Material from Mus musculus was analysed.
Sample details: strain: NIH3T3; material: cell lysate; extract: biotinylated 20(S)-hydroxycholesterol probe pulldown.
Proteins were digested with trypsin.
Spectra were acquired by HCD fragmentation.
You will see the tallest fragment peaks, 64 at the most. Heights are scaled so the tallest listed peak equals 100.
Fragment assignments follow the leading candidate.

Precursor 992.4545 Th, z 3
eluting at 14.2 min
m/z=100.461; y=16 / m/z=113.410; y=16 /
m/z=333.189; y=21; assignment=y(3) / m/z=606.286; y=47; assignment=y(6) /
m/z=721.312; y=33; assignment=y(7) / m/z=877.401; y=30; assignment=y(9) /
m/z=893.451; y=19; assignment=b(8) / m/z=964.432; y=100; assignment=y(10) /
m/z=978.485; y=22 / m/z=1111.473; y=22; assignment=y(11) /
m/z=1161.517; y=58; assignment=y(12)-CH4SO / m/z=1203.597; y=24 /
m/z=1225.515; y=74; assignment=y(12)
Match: LEQQVHSASSGPNSGSAINM(+15.99)SGVDSGEGTR [90%]
Modified residues: oxidation on M20; Intensity explained: 84%; Backbone bonds with an ion: 8 of 29; From protein: Golgin subfamily A member 5 (Golga5, Q9QYE6); Precursor neutral mass: 2974.342 Da